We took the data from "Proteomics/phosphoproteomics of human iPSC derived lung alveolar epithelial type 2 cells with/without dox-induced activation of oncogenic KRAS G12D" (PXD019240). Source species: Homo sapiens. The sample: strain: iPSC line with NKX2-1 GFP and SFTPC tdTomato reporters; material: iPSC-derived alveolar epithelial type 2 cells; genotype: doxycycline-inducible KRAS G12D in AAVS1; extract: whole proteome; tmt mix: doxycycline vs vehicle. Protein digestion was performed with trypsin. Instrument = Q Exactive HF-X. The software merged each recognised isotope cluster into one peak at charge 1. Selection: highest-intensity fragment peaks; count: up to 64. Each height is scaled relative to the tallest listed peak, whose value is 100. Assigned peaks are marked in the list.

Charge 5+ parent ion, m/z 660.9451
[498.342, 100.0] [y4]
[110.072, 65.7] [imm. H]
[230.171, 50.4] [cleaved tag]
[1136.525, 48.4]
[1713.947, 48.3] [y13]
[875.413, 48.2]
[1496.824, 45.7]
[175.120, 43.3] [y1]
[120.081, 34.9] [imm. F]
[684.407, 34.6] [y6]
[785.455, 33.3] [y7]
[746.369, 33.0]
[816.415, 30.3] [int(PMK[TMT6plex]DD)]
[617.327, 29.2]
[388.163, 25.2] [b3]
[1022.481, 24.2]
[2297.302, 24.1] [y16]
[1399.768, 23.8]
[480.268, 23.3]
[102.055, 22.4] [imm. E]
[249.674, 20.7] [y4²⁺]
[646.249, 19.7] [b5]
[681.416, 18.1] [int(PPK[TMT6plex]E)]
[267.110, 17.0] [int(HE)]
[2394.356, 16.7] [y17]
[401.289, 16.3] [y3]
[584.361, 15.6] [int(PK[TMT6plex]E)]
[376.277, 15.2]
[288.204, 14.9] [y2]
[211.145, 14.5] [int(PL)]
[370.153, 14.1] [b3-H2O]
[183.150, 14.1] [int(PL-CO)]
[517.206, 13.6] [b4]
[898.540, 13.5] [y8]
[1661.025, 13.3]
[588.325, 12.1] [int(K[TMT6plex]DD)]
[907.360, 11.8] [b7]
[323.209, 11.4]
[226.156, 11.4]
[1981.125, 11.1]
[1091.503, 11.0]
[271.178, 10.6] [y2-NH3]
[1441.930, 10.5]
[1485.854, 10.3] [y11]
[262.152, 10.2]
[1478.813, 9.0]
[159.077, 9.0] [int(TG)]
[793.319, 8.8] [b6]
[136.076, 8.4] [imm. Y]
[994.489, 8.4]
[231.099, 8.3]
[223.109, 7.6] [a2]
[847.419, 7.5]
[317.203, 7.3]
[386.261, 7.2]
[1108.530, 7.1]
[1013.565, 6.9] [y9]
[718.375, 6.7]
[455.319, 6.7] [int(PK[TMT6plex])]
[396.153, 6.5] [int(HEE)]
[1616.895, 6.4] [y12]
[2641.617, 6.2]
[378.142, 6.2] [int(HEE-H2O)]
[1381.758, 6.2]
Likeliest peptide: SYHEEFNPPK[TMT6plex]EPMK[TMT6plex]DDITGEPLIR [confident, 99%]
Mods: a TMT 6/10/11-plex tag on K10 and a TMT 6/10/11-plex tag on K14 | Chemical formula: C142[13C]8H232N34[15N]2O45S | Mass error: -0.3 ppm | Cleavages seen: 17 of 23 | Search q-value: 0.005 | Neutral mass: 3299.689 Da